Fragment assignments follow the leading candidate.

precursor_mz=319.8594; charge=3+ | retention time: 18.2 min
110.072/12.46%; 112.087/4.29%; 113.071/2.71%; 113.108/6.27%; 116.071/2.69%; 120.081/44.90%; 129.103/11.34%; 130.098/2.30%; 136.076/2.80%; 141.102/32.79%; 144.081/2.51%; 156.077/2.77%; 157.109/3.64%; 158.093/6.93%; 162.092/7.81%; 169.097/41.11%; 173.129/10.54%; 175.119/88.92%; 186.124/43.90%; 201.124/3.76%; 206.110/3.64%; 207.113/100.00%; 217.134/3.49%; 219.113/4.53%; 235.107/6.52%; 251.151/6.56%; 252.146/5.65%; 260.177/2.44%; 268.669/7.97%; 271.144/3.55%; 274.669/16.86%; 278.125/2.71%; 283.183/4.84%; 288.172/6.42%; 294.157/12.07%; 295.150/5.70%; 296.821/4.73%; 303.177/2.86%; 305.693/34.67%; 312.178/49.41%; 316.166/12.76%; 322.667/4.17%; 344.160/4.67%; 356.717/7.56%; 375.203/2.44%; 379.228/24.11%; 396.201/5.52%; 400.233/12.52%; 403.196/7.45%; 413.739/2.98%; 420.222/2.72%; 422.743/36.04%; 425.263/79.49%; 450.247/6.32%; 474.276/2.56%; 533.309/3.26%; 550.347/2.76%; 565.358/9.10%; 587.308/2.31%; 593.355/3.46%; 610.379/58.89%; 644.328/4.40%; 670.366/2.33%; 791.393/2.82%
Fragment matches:
175.119: y1
312.178: y2
425.263: y3
610.379: y4
305.693: y4 2+
379.228: y5 2+
422.743: y6 2+
201.124: b2
533.309: b4
157.109: y1-H2O
158.093: y1-NH3
295.150: y2-NH3
593.355: y4-NH3
413.739: y6-H2O 2+
173.129: a2
207.113: SF-CO internal
235.107: SF internal
251.151: IH internal
420.222: SFK[+57.0215] internal
110.072: H immonium
112.087: R-NH3 immonium
120.081: F immonium
First choice: ISFK[+57.0215]IHR (90%)
Chemical formula: C44H72N14O10
Error: +0.8 ppm
Explained intensity: 64%
Backbone bonds with an ion: 6 of 6
Measured neutral mass: 956.556 Da
Residues the ladder does not order: none

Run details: Organism: Salmo salar. Experimental condition: material: blood serum. enzyme=trypsin. Tandem mass spectra were obtained on Q Exactive by means of HCD fragmentation.